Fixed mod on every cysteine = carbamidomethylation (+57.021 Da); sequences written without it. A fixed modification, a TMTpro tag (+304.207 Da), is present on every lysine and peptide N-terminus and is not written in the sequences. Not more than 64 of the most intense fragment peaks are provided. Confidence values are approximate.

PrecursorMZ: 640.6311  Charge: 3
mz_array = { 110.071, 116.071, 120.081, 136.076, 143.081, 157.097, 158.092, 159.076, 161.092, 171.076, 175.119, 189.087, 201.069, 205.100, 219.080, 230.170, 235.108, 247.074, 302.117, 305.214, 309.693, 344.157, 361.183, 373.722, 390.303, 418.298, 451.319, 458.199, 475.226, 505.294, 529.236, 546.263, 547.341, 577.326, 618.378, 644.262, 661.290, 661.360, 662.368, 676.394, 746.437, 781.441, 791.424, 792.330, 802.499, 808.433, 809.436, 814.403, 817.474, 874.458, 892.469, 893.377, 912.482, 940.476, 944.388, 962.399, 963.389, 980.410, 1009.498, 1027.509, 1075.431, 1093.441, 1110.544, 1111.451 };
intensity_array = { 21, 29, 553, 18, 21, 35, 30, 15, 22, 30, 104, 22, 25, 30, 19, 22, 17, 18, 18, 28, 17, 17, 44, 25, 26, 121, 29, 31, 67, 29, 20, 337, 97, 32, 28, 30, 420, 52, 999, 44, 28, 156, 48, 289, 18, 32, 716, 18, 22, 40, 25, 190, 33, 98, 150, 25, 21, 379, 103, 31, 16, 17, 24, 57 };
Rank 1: LEDFMSTMDANGER
Reliability: confident, 99%
Alternative assignments: nothing close
Mods: only the fixed ones | Formula: C73[13C]7H127N19[15N]2O29S2 | Bonds covered: 12 of 13 | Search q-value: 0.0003 | Taxon: Rattus norvegicus | Measured neutral mass: 1918.871 Da
Fragment matches: 175.119 (y1 +R); 361.183 (y3 +GE); 475.226 (y4 +N); 546.263 (y5 +A); 661.290 (y6 +D); 792.330 (y7 +M); 893.377 (y8 +T); 980.410 (y9 +S); 1111.451 (y10 +M); 418.298 (b1 +L); 547.341 (b2 +E); 662.368 (b3 +D); 809.436 (b4 +F); 940.476 (b5 +M); 1027.509 (b6 +S); 158.092 (y1-NH3); 344.157 (y3-NH3); 458.199 (y4-NH3); 529.236 (y5-NH3); 644.262 (y6-NH3); 962.399 (y9-H2O); 963.389 (y9-NH3); 1093.441 (y10-H2O); 791.424 (b4-H2O); 1009.498 (b6-H2O); 1110.544 (b7-H2O); 390.303 (a1); 781.441 (a4); 912.482 (a5); 161.092 (ST-CO internal); 171.076 (ST-H2O internal); 189.087 (ST internal); 201.069 (MS-H2O internal); 219.080 (MS internal); 247.074 (MD internal); 120.081 (imm(F)); 305.214 (whole tag)

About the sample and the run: The sample comes from Rattus norvegicus. The sample: material: hippocampus; time: young adult (8 weeks old at start); tmt mix: ethanol gavage and water gavage rats; fraction: 21. Digestion of the proteins employed trypsin. Which instrument? Q Exactive HF.